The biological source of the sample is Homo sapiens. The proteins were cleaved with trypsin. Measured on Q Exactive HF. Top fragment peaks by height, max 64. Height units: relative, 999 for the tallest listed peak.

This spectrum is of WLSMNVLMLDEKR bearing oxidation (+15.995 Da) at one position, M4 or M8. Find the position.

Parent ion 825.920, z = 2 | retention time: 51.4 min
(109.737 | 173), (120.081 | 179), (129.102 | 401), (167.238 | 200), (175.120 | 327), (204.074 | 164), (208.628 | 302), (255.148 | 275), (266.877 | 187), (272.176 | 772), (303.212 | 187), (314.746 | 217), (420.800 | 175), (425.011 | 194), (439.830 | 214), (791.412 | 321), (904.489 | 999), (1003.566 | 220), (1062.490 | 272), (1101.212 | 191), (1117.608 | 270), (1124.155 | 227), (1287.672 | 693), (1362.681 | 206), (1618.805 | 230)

M4 is the site: WLSM(+15.99)NVLMLDEKR. M4 accounts for y6 at 791.412, y7 at 904.489 and y9 at 1117.608, which M8 cannot do.

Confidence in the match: 0.99
Peak labels:
mz,ion
175.120,y1
272.176,a2
303.212,y2
791.412,y6
904.489,y7
1003.566,y8
1117.608,y9
1287.672,y11-CH4SO